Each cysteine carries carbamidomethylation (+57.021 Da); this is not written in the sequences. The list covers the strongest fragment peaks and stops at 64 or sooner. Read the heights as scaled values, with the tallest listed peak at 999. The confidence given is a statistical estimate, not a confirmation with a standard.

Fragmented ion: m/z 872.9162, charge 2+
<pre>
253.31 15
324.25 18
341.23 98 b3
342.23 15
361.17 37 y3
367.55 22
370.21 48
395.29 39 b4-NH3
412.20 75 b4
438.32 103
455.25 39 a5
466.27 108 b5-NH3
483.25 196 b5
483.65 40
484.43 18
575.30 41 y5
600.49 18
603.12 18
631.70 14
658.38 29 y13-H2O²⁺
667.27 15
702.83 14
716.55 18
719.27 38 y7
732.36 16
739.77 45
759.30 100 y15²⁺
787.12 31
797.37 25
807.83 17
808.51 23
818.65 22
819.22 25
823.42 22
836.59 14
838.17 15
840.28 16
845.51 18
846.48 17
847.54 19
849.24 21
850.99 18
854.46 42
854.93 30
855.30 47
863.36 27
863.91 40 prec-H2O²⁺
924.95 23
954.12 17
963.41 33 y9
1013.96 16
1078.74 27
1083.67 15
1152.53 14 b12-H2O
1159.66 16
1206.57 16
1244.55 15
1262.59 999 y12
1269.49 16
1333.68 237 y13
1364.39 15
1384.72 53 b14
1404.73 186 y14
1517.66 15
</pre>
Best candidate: NLLAAPSDDEGSTIDAR
Reliability: 0.99
Competing matches: none
Monoisotopic mass: 1743.8275 Da | Organism: Prymnesium parvum | Observed mass: 1743.818 Da

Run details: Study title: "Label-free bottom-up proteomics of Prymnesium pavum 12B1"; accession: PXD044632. This sample is of Prymnesium parvum origin. The peptides come from proteins digested with trypsin. The measurements used Orbitrap Fusion as the mass spectrometer and CID for fragmentation. Expect fragment mass errors of up to 0.5 m/z.